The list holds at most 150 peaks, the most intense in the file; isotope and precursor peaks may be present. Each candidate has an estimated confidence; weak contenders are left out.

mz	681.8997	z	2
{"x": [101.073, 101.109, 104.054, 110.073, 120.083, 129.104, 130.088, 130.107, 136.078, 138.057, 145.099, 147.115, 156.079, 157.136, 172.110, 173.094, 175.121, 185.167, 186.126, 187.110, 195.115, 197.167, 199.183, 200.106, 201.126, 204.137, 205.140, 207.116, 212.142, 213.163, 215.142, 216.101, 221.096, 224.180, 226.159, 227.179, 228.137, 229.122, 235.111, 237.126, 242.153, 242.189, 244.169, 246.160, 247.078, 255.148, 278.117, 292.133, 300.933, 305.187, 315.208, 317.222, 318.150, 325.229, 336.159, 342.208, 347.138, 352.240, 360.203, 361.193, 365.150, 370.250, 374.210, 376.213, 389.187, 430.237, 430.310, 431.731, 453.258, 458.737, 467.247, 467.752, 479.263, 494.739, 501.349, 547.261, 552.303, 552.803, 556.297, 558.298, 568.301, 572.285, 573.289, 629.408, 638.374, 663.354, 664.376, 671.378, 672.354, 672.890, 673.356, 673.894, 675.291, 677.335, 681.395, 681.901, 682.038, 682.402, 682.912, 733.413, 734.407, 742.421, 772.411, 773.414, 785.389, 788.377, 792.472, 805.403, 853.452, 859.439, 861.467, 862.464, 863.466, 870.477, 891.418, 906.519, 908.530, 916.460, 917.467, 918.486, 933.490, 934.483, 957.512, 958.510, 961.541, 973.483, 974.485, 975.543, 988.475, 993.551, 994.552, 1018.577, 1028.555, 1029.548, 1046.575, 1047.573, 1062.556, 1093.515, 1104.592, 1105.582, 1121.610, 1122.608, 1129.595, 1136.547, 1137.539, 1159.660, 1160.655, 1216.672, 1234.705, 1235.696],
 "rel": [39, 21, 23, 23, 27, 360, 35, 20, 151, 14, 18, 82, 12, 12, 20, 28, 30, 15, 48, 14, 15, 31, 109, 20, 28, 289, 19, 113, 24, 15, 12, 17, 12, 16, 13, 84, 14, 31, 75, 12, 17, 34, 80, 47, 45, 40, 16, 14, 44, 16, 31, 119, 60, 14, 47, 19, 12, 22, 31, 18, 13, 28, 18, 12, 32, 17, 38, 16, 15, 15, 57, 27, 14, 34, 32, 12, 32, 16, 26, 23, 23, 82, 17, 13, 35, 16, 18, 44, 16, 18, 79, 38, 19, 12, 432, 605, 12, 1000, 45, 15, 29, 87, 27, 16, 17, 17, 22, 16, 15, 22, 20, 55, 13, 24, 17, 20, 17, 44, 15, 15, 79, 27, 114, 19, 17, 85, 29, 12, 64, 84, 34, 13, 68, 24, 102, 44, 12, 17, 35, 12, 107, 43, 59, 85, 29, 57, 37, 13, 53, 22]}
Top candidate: KIQSNYQALIGK (very high)
PTMs: none
Formula: C61H103N17O18
Theoretical neutral mass: 1361.7667 Da
Intensity explained: 54%
Backbone bonds with an ion: 11 of 11
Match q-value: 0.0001
Precursor neutral mass: 1361.785 Da
Interpreted peaks: y1 at 147.115, y2 at 204.137, y3 at 317.222, y4 at 430.310, y5 at 501.349, y6 at 629.408, y6(2+) at 315.208, y7 at 792.472, y8 at 906.519, y9 at 993.551, y10 at 1121.610, y11 at 1234.705, b2 at 242.189, b3 at 370.250, b7(2+) at 431.731, b8 at 933.490, b8(2+) at 467.247, b9 at 1046.575, b10 at 1159.660, b11 at 1216.672, y1-H2O at 129.104, y1-NH3 at 130.088, y2-H2O at 186.126, y2-NH3 at 187.110, y9-H2O at 975.543, y10-NH3 at 1104.592, y10-H2O(2+) at 552.303, b2-H2O at 224.180, b3-H2O at 352.240, b8-NH3 at 916.460, b8-NH3(2+) at 458.737, b9-H2O at 1028.555, a1 at 101.109, a9 at 1018.577, prec-H2O(2+) at 672.890, prec(2+) at 681.901, internal SNY-H2O at 347.138, internal SNY at 365.150, imm Q at 101.073, imm Y at 136.078, y1-H2O 13C at 130.107, y2 13C at 205.140, b8(2+) 13C at 467.752, y10-H2O(2+) 13C at 552.803, prec(2+) 13C at 682.402, b8-NH3 13C at 917.467, y9 13C at 994.552, b9 13C at 1047.573, y10 13C at 1122.608, b10 13C at 1160.655

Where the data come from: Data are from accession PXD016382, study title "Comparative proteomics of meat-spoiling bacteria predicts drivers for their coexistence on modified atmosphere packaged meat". Conditions of this sample: material: bacterial cells; medium: meat simulation medium; time: exponential growth phase. The sample was digested using trypsin. Measured on Q Exactive HF-X (HCD).